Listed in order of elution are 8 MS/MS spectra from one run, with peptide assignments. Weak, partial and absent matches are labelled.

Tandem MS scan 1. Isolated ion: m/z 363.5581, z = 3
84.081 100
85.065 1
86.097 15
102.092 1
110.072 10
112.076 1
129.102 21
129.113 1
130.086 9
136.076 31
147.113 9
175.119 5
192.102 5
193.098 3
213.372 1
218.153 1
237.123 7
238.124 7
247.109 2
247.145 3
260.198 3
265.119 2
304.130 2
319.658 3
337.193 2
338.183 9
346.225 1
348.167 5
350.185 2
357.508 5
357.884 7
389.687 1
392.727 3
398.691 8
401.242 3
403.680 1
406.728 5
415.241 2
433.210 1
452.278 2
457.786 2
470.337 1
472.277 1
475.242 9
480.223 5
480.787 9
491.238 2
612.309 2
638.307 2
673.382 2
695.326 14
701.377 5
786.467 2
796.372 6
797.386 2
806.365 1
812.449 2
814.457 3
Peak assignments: 84.08 [imm. K-NH3], 86.10 [imm. L/I], 129.10 [y1-H2O], 129.11 [imm. R], 130.09 [y1-NH3], 136.08 [imm. Y], 147.11 [y1], 260.20 [y2], 350.19 [b6-NH3++], 357.88 [prec-NH3+++], 406.73 [b7-NH3++], 415.24 [b7++], 452.28 [y7++], 470.34 [y4], 472.28 [y8-NH3++], 480.79 [y8++], 491.24 [GYNR internal], 812.45 [b7-NH3]
Top candidate: KGYNRPIIK (prob. 0.85); else something else (prob. 0.15)
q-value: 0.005
Probable co-eluting peptide: KYTGYHYR (3+), giving 175.12 [y1], 338.18 [y2], 475.24 [y3], 638.31 [y4], 695.33 [y5], 796.37 [y6]

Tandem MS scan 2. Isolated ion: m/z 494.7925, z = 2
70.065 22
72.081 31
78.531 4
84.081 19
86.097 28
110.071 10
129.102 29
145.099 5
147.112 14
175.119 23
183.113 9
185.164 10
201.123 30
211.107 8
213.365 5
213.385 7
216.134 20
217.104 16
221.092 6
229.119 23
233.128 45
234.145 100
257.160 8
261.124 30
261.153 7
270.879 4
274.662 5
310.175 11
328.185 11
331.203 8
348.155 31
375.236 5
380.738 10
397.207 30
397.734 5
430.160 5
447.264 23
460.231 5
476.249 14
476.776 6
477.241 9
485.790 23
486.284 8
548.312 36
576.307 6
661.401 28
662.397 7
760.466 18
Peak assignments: 72.08 [imm. V], 84.08 [imm. K-NH3], 86.10 [imm. L/I], 175.12 [y1], 201.12 [a2], 211.11 [b2-H2O], 229.12 [b2], 274.66 [y5++], 310.18 [b3-H2O], 328.19 [b3], 331.20 [y6++], 380.74 [y7++], 447.26 [y4], 485.79 [prec-H2O++], 486.28 [prec-NH3++], 548.31 [y5], 661.40 [y6], 760.47 [y7]
Top candidate: EVVLTGSKR (prob. 0.85); else something else (prob. 0.15)
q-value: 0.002

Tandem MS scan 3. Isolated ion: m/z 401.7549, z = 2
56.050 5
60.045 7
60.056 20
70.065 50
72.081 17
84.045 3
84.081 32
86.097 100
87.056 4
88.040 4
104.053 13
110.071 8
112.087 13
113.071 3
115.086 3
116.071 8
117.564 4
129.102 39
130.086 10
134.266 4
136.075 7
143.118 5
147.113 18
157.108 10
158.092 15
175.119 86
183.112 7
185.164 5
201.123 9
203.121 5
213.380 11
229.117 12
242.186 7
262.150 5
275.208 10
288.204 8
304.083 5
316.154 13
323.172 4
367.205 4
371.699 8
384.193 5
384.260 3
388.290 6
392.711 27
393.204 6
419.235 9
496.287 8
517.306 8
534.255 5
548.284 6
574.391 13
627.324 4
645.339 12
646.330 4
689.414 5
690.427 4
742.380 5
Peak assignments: 60.05 [imm. S], 72.08 [imm. V], 84.08 [imm. K-NH3], 86.10 [imm. L/I], 88.04 [imm. D], 129.10 [y1-H2O], 130.09 [y1-NH3], 147.11 [y1], 201.12 [a2], 229.12 [b2], 242.19 [y2-H2O], 388.29 [y3], 574.39 [y5], 689.41 [y6]
Top candidate: LDVSKLK (prob. 0.35); else IDSLVKK (prob. 0.25); else something else (prob. 0.40)
Different peptides fit this precursor.

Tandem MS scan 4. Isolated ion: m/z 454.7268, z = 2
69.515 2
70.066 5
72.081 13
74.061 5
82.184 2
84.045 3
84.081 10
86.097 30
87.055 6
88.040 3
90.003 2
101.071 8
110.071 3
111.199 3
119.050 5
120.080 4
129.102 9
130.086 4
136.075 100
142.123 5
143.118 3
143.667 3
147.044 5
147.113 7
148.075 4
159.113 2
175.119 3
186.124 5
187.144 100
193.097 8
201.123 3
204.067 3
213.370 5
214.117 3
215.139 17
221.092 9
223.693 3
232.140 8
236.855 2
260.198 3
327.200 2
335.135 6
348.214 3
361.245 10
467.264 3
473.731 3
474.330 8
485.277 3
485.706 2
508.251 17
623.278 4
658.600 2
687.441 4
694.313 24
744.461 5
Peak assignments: 74.06 [a1], 84.05 [imm. E-H2O], 86.10 [imm. L/I], 88.04 [imm. D], 120.08 [imm. F], 175.12 [y1], 187.14 [a2], 215.14 [b2], 232.14 [y2], 508.25 [y4], 623.28 [y5], 694.31 [y6]
Top candidate: TIADFEGR (prob. 0.80); else something else (prob. 0.20)
Probable co-eluting peptide: YGNVLTLK (2+), giving 147.11 [y1], 221.09 [b2], 260.20 [y2], 335.14 [b3], 361.25 [y3], 474.33 [y4], 687.44 [y6], 744.46 [y7]

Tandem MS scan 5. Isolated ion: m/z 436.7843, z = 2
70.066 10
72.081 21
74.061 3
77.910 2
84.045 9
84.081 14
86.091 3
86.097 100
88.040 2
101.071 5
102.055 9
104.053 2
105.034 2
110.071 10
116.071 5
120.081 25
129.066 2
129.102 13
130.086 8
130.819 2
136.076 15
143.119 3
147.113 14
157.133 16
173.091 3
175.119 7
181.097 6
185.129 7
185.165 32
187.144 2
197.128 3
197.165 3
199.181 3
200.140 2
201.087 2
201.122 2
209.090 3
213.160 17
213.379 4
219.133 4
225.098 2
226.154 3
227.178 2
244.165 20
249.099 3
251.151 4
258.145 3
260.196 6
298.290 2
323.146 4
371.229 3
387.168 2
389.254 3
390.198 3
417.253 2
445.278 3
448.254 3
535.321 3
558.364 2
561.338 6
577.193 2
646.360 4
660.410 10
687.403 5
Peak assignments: 70.07 [imm. P], 72.08 [imm. V], 84.08 [imm. K-NH3], 86.10 [imm. L/I], 120.08 [imm. F], 129.10 [y1-H2O], 130.09 [y1-NH3], 147.11 [y1], 185.17 [a2], 213.16 [b2], 226.15 [y2-H2O], 244.17 [y2], 448.25 [y4], 561.34 [y5], 660.41 [y6]
Top candidate: IVVLGFPK (prob. 0.80); else something else (prob. 0.20)

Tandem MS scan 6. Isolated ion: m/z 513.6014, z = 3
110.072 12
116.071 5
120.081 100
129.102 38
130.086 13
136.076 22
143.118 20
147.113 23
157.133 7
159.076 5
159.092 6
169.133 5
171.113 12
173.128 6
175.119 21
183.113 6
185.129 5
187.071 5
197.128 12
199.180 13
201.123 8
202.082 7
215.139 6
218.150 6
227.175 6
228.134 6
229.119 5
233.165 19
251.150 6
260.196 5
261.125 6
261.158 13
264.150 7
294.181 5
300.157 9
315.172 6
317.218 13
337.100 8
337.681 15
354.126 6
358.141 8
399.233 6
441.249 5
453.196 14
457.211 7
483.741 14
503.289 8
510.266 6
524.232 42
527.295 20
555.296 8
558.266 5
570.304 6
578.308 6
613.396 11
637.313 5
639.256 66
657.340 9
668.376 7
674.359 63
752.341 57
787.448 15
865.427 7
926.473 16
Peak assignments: 120.08 [imm. F], 129.10 [y1-H2O], 130.09 [y1-NH3], 147.11 [y1], 260.20 [y2], 261.16 [y4++], 668.38 [y5]
Top candidate: QSVVASGNQFNFIK (prob. 0.60); else something else (prob. 0.40)

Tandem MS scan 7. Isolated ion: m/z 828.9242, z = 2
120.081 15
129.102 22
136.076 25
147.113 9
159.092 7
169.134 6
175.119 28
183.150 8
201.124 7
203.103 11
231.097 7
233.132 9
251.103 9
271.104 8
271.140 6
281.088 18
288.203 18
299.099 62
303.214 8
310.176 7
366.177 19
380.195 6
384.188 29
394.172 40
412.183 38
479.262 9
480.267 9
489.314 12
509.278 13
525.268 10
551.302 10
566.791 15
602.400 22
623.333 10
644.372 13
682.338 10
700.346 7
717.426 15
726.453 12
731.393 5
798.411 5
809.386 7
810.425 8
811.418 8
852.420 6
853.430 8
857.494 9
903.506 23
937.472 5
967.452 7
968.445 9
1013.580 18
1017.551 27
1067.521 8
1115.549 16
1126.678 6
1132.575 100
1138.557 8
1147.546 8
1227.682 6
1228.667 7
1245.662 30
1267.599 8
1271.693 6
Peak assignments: none
Top candidate: no reliable match

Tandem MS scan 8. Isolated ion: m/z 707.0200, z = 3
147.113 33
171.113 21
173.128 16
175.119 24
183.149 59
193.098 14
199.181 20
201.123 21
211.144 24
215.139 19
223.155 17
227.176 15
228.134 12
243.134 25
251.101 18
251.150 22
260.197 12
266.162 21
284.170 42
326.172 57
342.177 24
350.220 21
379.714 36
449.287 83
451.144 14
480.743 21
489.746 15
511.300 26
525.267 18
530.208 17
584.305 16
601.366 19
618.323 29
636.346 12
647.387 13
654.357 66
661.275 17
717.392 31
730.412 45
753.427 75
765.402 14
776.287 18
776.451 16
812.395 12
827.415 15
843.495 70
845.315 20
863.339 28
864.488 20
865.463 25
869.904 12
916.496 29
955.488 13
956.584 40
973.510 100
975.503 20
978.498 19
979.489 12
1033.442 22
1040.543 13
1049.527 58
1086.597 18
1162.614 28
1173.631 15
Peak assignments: 147.11 [y1], 171.11 [b2], 266.16 [y2-H2O], 284.17 [y2], 511.30 [y4], 812.40 [y14++], 869.90 [y15++], 1173.63 [y10]
Top candidate: GLPLDYGDDTLGYVENIHK (prob. 0.85); else something else (prob. 0.15)
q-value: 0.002

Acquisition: Taxon: Maribacter sp. MAR_2009_72. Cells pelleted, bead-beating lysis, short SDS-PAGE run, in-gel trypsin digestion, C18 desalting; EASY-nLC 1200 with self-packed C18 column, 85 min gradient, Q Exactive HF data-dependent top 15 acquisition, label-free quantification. The sample: strain: MAR_2009_72 (DSM 29384); material: cells; medium: HaHa_100V with 0.3 g/L casamino acids; treatment: galactose; dose: 2 g/L; time: harvest at OD600 0.25. For digestion, trypsin was used. Peptides were fragmented with HCD and the spectra were recorded on Q Exactive HF.